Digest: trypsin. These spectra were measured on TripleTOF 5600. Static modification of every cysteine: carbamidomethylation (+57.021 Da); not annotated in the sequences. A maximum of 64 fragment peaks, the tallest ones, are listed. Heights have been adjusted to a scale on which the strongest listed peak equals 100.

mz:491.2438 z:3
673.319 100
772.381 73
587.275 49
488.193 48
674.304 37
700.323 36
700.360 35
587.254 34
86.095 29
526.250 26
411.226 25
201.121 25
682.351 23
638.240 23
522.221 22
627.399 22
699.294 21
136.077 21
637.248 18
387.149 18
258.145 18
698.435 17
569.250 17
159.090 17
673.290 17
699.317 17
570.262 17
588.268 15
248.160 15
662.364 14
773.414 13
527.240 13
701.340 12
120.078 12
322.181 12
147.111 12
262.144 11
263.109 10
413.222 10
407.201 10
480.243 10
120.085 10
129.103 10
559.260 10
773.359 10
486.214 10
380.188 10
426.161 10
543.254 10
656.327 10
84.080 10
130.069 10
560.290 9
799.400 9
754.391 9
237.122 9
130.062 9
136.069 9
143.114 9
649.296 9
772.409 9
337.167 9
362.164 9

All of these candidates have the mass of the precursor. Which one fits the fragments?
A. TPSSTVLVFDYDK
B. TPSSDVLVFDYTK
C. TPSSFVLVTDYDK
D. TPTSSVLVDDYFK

The peptide is TPSSDVLVFDYTK (B). Counting the matched b and y ions gives 2 for A, 10 for B, 2 for C and 1 for D.

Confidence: near certain, 99%
What each peak is: 84.080 is immonium K-NH3; 86.095 is immonium L/I; 120.078 is immonium F; 129.103 is y1-H2O+; 136.077 is immonium Y; 147.111 is y1+; 248.160 is y2+; 258.145 is a3+; 337.167 is y5++; 387.149 is int(PSSD); 411.226 is y3+; 488.193 is b5+; 526.250 is y4+; 569.250 is b6-H2O+; 587.275 is b6+; 673.319 is y5+; 682.351 is b7-H2O+; 700.360 is b7+; 754.391 is y6-H2O+; 772.381 is y6+